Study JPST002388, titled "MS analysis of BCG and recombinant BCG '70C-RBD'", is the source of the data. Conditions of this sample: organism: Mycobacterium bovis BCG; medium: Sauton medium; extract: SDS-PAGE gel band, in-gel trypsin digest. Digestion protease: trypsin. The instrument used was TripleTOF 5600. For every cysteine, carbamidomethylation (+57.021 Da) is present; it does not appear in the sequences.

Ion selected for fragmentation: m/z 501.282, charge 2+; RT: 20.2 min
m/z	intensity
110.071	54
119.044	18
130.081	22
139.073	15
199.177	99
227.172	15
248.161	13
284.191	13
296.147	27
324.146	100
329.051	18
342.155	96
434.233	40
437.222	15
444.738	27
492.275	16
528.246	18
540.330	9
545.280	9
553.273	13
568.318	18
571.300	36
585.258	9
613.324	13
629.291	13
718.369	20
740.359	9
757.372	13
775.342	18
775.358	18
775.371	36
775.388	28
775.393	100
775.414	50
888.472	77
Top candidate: LLGFHWTK (almost certain)
PTMs: none
Formula: C50H72N12O10
Cleavages seen: 6 of 7
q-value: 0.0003
Observed mass: 1000.549 Da
Order not fixed by the main ion series: T7-K8
Interpreted peaks: 324.146 -> int HW | 199.177 -> a2 | 342.155 -> int GFH | 888.472 -> y7 | 110.071 -> H immonium | 434.233 -> y3 | 571.300 -> y4 | 775.388 -> y6 | 296.147 -> int HW-28 | 444.738 -> y7^2+ | 718.369 -> y5 | 568.318 -> b5 | 492.275 -> p-18^2+ | 227.172 -> b2 | 757.372 -> y6-18 | 248.161 -> y2 | 284.191 -> b3 | 553.273 -> y4-18 | 540.330 -> a5